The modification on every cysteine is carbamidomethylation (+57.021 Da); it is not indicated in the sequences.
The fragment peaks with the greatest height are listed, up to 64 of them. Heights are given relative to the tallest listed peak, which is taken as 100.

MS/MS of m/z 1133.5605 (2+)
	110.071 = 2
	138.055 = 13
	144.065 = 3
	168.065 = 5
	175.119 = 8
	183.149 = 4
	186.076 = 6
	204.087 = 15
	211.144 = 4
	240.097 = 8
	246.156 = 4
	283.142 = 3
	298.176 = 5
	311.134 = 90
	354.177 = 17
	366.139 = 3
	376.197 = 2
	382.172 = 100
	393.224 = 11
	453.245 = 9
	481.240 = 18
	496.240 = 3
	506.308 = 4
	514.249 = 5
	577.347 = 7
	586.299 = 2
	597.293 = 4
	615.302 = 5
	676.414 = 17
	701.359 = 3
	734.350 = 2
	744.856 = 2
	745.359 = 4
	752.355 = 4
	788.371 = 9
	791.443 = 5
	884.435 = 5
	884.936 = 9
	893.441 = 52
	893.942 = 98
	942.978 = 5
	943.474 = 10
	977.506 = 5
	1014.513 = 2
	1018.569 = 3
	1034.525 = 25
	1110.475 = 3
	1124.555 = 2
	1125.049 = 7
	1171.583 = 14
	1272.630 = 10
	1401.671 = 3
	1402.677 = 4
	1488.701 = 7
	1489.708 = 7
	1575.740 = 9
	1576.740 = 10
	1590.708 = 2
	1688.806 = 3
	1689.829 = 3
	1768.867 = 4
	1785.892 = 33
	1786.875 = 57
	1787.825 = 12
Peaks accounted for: H immonium = 110.071; y1 = 175.119; int. PL-CO = 183.149; int. PL = 211.144; b2 = 240.097; y2 = 246.156; a3 = 283.142; int. PLS = 298.176; b3 = 311.134; a4 = 354.177; y3-NH3 = 376.197; b4 = 382.172; y3 = 393.224; a5 = 453.245; b5 = 481.240; y4 = 506.308; int. PLSSE = 514.249; y5 = 577.347; y11^2+ = 586.299; int. PLSSET = 615.302; y6 = 676.414; y14^2+ = 744.856; y14^2+ isotope = 745.359; y15^2+ = 788.371; y7 = 791.443; y17-H2O^2+ = 884.435; y17-NH3^2+ = 884.936; y17^2+ = 893.441; y17^2+ isotope = 893.942; y18^2+ = 942.978; y18^2+ isotope = 943.474; y9 = 977.506; y10 = 1034.525; precursor-H2O^2+ = 1124.555; precursor-NH3^2+ = 1125.049; y11 = 1171.583; y12 = 1272.630; y13 = 1401.671; y13 isotope = 1402.677; y14 = 1488.701; y14 isotope = 1489.708; y15 = 1575.740; y15 isotope = 1576.740; b16 = 1590.708; y16 = 1688.806; y17 = 1785.892
Interpretation: (-17.03)-QQAAVPLSSETHGGEDVAIFAR (high)
PTMs: cyclisation to pyroglutamate on the N-terminus | Theoretical neutral mass: 2265.1026 Da | Mass error: +1.7 ppm | Bonds covered: 19 of 21 | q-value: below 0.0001 | Protein: Alkaline phosphatase (Alpi, F8VPQ6) | Residues: 441-462 | Species: Mus musculus

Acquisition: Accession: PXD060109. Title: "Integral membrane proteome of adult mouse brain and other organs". Sample source (organism): Mus musculus. Sample conditions: genotype: wild type; material: intestine; extract: integral membrane fraction (carbonate-extracted); time: adult. Proteolysis: trypsin.